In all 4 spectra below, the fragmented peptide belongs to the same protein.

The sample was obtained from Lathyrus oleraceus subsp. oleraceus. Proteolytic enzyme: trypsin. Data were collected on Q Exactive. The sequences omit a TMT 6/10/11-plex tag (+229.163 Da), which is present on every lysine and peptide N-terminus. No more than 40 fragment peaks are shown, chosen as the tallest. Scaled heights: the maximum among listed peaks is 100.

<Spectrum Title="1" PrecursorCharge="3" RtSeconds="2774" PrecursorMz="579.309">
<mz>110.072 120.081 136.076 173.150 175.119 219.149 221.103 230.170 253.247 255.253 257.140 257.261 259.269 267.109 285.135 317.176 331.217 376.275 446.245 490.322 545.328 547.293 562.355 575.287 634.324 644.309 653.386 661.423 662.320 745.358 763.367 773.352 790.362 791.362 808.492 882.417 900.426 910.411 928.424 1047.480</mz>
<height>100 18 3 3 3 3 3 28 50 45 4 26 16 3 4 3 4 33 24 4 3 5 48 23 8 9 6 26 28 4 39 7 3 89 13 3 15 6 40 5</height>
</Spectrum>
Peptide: TDESEHFVWK
Probability correct: 99%
Peak identities: y1 at 376.28, y2 at 562.36, y3 at 661.42, y4 at 808.49, b1 at 331.22, b2 at 446.25, b3 at 575.29, b4 at 662.32, b5 at 791.36, b6 at 928.42, y2-NH3 at 545.33, b4-H2O at 644.31, b5-H2O at 773.35, b6-H2O at 910.41, a3 at 547.29, a4 at 634.32, a5 at 763.37, a6 at 900.43, internal HF-CO at 257.14, internal EH at 267.11, internal HF at 285.14, H immonium at 110.07, F immonium at 120.08, intact tag at 230.17

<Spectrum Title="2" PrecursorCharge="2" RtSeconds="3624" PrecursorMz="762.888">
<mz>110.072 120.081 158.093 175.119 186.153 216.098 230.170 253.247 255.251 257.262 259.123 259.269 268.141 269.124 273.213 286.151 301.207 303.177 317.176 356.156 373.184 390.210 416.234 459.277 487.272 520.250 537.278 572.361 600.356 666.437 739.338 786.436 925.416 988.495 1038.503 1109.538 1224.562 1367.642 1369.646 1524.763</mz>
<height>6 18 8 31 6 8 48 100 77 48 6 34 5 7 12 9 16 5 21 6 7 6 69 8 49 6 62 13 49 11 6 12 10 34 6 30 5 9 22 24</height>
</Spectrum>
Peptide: ADAIWSDFSQR
Probability correct: 99%
Peak identities: y1 at 175.12, y2 at 303.18, y3 at 390.21, y4 at 537.28, y6 at 739.34, y7 at 925.42, y8 at 1038.50, y9 at 1109.54, y10 at 1224.56, b1 at 301.21, b2 at 416.23, b3 at 487.27, b4 at 600.36, b5 at 786.44, b7 at 988.50, y1-NH3 at 158.09, y2-NH3 at 286.15, y3-NH3 at 373.18, y4-NH3 at 520.25, a1 at 273.21, a3 at 459.28, a4 at 572.36, parent at 1524.76, internal SQ at 216.10, F immonium at 120.08, intact tag at 230.17

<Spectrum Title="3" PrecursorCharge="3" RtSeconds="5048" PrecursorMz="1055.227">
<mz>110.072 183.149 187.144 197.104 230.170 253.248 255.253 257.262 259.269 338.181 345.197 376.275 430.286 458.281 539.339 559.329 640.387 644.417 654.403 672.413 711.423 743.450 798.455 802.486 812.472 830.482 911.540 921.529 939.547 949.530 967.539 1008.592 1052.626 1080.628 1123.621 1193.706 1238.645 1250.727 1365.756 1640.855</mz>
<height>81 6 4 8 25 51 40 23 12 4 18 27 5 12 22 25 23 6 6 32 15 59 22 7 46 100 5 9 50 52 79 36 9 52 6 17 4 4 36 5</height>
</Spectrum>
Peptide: DITLASHLIGDMSGATIDDPLSATYK
Probability correct: 99%
Peak identities: y1 at 376.28, y2 at 539.34, y3 at 640.39, y4 at 711.42, y5 at 798.46, y6 at 911.54, y7 at 1008.59, y8 at 1123.62, y9 at 1238.65, b1 at 345.20, b2 at 458.28, b3 at 559.33, b4 at 672.41, b5 at 743.45, b6 at 830.48, b7 at 967.54, b8 at 1080.63, b9 at 1193.71, b10 at 1250.73, b11 at 1365.76, b14 at 1640.86, b4-H2O at 654.40, b6-H2O at 812.47, b7-H2O at 949.53, a2 at 430.29, a4 at 644.42, a6 at 802.49, a7 at 939.55, a8 at 1052.63, internal SHL at 338.18, H immonium at 110.07, intact tag at 230.17

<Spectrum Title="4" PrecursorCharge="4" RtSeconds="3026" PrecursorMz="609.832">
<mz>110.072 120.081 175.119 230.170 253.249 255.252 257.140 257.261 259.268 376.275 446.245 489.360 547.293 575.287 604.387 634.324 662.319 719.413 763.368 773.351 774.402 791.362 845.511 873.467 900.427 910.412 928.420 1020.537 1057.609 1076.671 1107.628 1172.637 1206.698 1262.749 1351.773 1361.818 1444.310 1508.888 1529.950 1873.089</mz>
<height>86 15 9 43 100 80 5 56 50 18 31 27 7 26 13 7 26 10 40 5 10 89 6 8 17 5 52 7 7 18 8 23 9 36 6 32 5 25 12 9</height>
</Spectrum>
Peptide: TDESEHFVWKDDIK
Probability correct: 99%
Peak identities: y1 at 376.28, y2 at 489.36, y3 at 604.39, y4 at 719.41, y5 at 1076.67, y6 at 1262.75, y7 at 1361.82, y8 at 1508.89, b2 at 446.25, b3 at 575.29, b4 at 662.32, b5 at 791.36, b6 at 928.42, b5-H2O at 773.35, b6-H2O at 910.41, a3 at 547.29, a4 at 634.32, a5 at 763.37, a6 at 900.43, internal WKDD at 774.40, H immonium at 110.07, F immonium at 120.08, intact tag at 230.17

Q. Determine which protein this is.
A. Poly [ADP-ribose] polymerase (KIW84_074439, A0A9D4VTX5, Pisum sativum).

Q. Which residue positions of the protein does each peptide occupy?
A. ADAIWSDFSQR (518-528), DITLASHLIGDMSGATIDDPLSATYK (560-585), TDESEHFVWK (750-759), TDESEHFVWKDDIK (750-763).

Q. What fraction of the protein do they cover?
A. The peptides cover 51 of the 813 residues, i.e. 6%.